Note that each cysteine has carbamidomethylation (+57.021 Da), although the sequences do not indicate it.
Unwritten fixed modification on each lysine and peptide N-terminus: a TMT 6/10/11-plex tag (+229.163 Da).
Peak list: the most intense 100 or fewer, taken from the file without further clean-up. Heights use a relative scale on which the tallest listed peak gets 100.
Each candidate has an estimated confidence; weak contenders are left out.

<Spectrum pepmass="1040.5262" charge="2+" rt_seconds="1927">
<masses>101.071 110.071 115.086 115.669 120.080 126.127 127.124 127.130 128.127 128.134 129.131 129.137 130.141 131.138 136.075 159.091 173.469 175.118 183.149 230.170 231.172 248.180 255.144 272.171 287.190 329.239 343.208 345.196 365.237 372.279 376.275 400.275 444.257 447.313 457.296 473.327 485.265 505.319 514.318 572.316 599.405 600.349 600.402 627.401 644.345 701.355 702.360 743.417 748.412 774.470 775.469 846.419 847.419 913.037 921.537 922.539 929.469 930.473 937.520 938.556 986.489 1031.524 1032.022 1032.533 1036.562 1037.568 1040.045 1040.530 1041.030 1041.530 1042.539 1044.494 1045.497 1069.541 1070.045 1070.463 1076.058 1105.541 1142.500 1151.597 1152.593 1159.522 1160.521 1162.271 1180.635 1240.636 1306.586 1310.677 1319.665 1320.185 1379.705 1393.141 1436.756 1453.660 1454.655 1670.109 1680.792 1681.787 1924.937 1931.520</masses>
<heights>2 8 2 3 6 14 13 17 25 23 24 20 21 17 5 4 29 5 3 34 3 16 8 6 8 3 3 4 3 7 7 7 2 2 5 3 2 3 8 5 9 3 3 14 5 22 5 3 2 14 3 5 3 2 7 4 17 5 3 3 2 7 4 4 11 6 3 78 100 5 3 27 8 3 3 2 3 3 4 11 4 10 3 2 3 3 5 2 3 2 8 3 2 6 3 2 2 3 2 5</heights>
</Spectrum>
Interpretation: GIGGIFFDDLDEQTAPR
Estimated probability: 0.99
Elemental formula: C90[13C]4H143N22[15N]O30; Calculated monoisotopic mass: 2079.0476 Da; Backbone bonds with an ion: 15 of 16; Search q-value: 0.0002; Protein match: coproporphyrinogen oxidase (CTHT_0005000, G0RY10)
Assigned peaks: 1041.030 (parent++ isotope); 1040.530 (parent++); 230.170 (whole tag); 1044.494 (y9); 128.127 (reporter ion); 129.131 (reporter ion); 128.134 (reporter ion); 701.355 (y6); 130.141 (reporter ion); 129.137 (reporter ion); 131.138 (reporter ion); 127.130 (reporter ion); 929.469 (y8); 774.470 (b6); 126.127 (reporter ion); 627.401 (b5); 127.124 (reporter ion); 1151.597 (b9); 1036.562 (b8); 1159.522 (y10); 599.405 (a5); 1045.497 (y9 isotope); 1379.705 (b11); 514.318 (b4); 287.190 (b1); 255.144 (y2-NH3); 1031.524 (parent-H2O++); 400.275 (b2); 921.537 (b7); 372.279 (a2); 1037.568 (b8 isotope); 120.080 (imm. F); 272.171 (y2); 1453.660 (y12); 930.473 (y8 isotope); 1041.530 (parent++ 2nd isotope); 572.316 (y5); 175.118 (y1); 1306.586 (y11); 702.360 (y6 isotope); 457.296 (b3); 1152.593 (b9 isotope); 1142.500 (y10-NH3); 1032.022 (parent-H2O++ isotope); 922.539 (b7 isotope); 1454.655 (y12 isotope); 231.172 (whole tag isotope); 1681.787 (y15 isotope); 1160.521 (y10 isotope); 775.469 (b6 isotope); 343.208 (y3); 444.257 (y4); 1680.792 (y15); 101.071 (imm. Q)

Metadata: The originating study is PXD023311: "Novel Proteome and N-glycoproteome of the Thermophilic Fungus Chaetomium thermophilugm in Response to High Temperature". Sample species: Thermochaetoides thermophila. Experimental condition: strain: CGMCC 3.17990; material: mycelium; medium: CCM medium; time: 3 days growth; temperature: 30, 50 and 55 °C mixed in one TMT set; fraction: 9. Proteins were digested with trypsin. Instrument: Q Exactive Plus; fragmentation: HCD.